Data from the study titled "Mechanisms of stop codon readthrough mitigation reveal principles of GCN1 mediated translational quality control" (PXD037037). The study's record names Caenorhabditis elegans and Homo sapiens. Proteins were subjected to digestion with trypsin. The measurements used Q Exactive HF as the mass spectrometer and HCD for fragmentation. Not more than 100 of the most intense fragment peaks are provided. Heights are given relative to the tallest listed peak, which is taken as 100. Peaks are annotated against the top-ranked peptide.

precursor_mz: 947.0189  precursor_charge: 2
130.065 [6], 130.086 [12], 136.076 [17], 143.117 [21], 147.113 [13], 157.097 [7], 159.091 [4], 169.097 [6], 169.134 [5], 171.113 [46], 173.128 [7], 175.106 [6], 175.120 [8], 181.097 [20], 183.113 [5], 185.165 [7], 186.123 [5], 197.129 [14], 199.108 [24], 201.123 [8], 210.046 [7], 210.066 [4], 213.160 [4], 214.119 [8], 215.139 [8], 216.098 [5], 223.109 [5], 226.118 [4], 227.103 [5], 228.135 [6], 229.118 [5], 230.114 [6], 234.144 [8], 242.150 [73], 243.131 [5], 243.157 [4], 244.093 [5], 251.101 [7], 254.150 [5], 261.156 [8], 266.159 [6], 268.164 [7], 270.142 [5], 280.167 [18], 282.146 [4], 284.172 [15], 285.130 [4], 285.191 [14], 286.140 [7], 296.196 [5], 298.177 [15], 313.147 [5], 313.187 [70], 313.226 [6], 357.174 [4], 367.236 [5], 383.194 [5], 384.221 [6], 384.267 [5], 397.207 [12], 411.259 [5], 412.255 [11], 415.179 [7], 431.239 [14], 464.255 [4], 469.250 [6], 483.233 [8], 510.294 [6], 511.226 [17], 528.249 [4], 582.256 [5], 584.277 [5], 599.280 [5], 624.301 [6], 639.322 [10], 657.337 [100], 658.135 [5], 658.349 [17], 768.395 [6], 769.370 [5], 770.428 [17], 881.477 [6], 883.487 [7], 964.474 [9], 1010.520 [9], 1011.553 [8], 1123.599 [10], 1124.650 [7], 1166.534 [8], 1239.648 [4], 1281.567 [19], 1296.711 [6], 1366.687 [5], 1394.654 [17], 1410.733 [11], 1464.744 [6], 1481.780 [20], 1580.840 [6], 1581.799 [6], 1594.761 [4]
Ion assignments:
y1-NH3	130.086
a2	143.117
y1	147.113
b2	171.113
internal-PE-CO	199.108
internal-DL-CO	201.123
internal-PE	227.103
internal-DL	229.118
b3	242.150
y2-H2O	266.159
y2	284.172
a4	285.191
internal-GDL	286.140
b4	313.187
internal-DLQ	357.174
b5	412.255
y3	431.239
internal-PEFH	511.226
y5-H2O	639.322
y5	657.337
b9	769.370
y6	770.428
y7	883.487
b11	1010.520
y8	1011.553
b12	1123.599
y9	1124.650
y11	1296.711
y12	1410.733
y13-NH3	1464.744
y13	1481.780
y14	1580.840
Ranked matches:
  AVAAVANGDLQIIPEFHK: very high, 99%
Molecular formula: C86H137N23O25
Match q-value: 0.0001
Source protein: Valine--tRNA ligase (glp-4, Q9U1Q4)
Taxon: Caenorhabditis elegans
Precursor neutral mass: 1892.023 Da
Order not fixed by the main ion series: A1-V2, G8-D9, P14-E15
Likely interfering peptide: LEGDINELEIALDHANK (2+, m/z 947.49): y2 261.156, b4 415.179, y4 469.250, y5 584.277, y7 768.395, y12 1366.687